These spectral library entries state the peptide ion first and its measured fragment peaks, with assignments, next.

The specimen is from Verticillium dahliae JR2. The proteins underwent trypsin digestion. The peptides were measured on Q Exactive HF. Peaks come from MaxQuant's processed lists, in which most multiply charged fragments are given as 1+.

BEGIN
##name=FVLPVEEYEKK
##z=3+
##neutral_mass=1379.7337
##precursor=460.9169
#m/z	Relative	Ion
102.055	67	E immonium
103.055	21
110.072	25
120.081	999	F immonium
129.103	316	y1-H2O
130.087	76	y1-NH3
136.076	109	Y immonium
143.118	23
147.113	112	y1
155.082	37
155.118	53
159.077	18
159.092	38
169.134	266	internal PV-CO
173.129	54
175.119	40
183.113	50
183.149	48	internal LP-CO
185.129	16
185.165	47
187.072	15
197.129	111	internal PV
200.140	242
201.123	56
211.144	61	internal LP
212.103	39
219.127	20
219.150	444	a2
228.135	24
233.164	17
240.134	66
247.145	167	b2
268.166	23
275.208	167	y2
293.112	21	internal EY
301.187	85
308.197	23
314.173	15
326.170	55	internal PVE
342.175	17
359.029	144
375.234	20
404.250	18	y3
422.156	17	internal EEY
429.088	50
480.279	15
488.321	37
502.260	16	y8-H2O++
567.313	100	y4
567.805	52	y9++
588.370	65
603.348	17
608.376	306
624.384	39
660.366	122
696.361	95	y5
701.448	18
772.494	59
807.395	50	y6-H2O
825.400	252	y6
875.417	18
924.467	192	y7
1021.518	529	y8
1039.656	44
END
How sure: 0.99

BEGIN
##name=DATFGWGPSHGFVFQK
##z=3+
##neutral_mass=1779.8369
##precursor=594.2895
#m/z	Relative	Ion
129.103	361	y1-H2O
130.087	274	y1-NH3
132.081	95
136.076	328
147.113	333	y1
159.077	999	a2
159.092	400	W immonium
175.119	252
183.113	71
187.071	506	b2
201.124	87
209.092	76
213.087	138
213.124	103
216.114	75
221.129	459
228.135	255
230.112	67
240.134	113
242.114	151	internal GPS
244.166	402
249.125	78
257.161	231	y2-H2O
258.146	308	y2-NH3
270.109	340	b3-H2O
275.171	96	y2
276.136	103
288.117	133	b3
292.129	81
305.063	80
312.152	267
341.144	233
355.069	142
356.070	430
357.173	75
363.168	76
375.201	263	internal VFQ
416.251	282
422.240	151	y3
444.250	72
448.203	74
569.258	73
589.332	111
645.333	77	y11++
654.344	82
668.364	69	y5
674.329	69
682.328	109
686.376	104
700.401	104
725.396	364	y6
743.406	580
756.377	84
827.408	215
840.427	69
858.432	509
924.497	81
925.468	138
1046.534	192	y9
1072.496	126
1103.552	312
1103.564	374	y10
1333.219	150
1528.623	73
END
How sure: 0.90

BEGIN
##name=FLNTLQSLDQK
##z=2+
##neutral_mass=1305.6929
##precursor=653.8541
#m/z	Relative	Ion
97.883	59
111.123	72
112.806	58
120.081	999	F immonium
129.103	108	y1-H2O
133.325	61
147.113	73	y1
149.553	68
216.098	86	internal NT
222.888	61
222.908	88
233.165	950	a2
257.161	73	y2-H2O
258.144	121	y2-NH3
260.852	60
261.160	262	b2
275.170	265	y2
311.173	99	internal LNT-H2O
312.158	69
324.309	56
329.183	93	internal LNT
390.198	94	y3
444.210	75	internal QSLD
503.284	91	y4
590.312	249	y5
701.353	91	y6-NH3
718.370	223	y6
831.456	271	y7
832.478	71
932.503	85	y8
933.504	88	y8 isotope
1029.514	117	y9-NH3
1037.044	61
1046.559	409	y9
1047.546	93
1354.986	103
END
How sure: 0.99

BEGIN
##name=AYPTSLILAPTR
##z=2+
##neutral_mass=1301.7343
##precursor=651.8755
#m/z	Relative	Ion
91.055	22
101.071	29
110.072	21
120.081	72
129.103	95
136.076	521	Y immonium
157.133	74	internal LA-CO
159.076	19
159.092	18
171.077	21
171.113	248	internal PT-CO
173.129	23	internal SL-CO
175.119	123	y1
181.098	128	internal PT-H2O
185.129	30	internal LA
185.166	40
186.122	18
187.143	26
199.108	286	internal PT
201.124	21	internal SL
207.113	479	a2
214.163	22
215.140	24
216.137	18
235.108	88	b2
250.117	32
268.129	242	internal PTS-H2O
286.141	168	internal PTS
303.168	28
310.174	23
353.220	24
356.192	88	y3-NH3
371.229	122
373.219	245	y3
381.215	130
399.223	261	internal PTSL
409.279	21
426.767	36	y8-H2O++
427.232	31	y4-NH3
444.257	563	y4
484.312	63
494.292	33
512.309	175	internal PTSLI
557.341	921	y5
575.331	26
625.392	35	internal PTSLIL
643.350	18
670.426	787	y6
696.429	25
711.295	33
783.510	311	y7
870.541	933	y8
971.587	523	y9
981.573	152
1044.791	20
1050.628	37	y10-H2O
1068.643	999	y10
1070.632	21
1087.539	23
1090.533	24
END
How sure: 0.99

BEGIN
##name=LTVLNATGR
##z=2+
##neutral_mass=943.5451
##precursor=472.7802
#m/z	Relative	Ion
70.066	175
72.081	441	V immonium
74.060	32	T immonium
84.045	28
84.081	87
86.097	945	L/I immonium
101.071	60
110.071	33
112.087	27	R-NH3 immonium
114.461	18
115.087	22
120.080	53
125.107	34
127.050	20
129.102	99
129.112	16
130.086	26
136.076	231
142.123	189
147.112	55
152.107	95
154.097	29
158.092	60	y1-NH3
169.134	104
173.128	218	internal TV-CO
175.119	189	y1
182.092	58
183.112	22	internal TV-H2O
185.165	210	internal VL-CO
187.144	457	a2
197.129	411	b2-H2O
199.180	27
201.124	135	internal TV
212.139	20
213.159	79	internal VL
215.139	333	b2
228.134	64	internal LN
232.139	32	y2
249.161	26
251.175	26
255.146	134
296.162	22
296.197	401	b3-H2O
314.207	65	b3
316.160	27	y3-NH3
333.189	111	y3
386.698	19
404.225	223	y4
419.241	130
466.236	22
501.242	114	y5-NH3
518.268	999	y5
534.258	21
576.275	24
614.325	33	y6-NH3
631.353	926	y6
661.317	16
667.324	30
684.293	21
718.331	21
730.422	712	y7
831.469	217	y8
841.458	28
1102.518	48
END
How sure: 0.99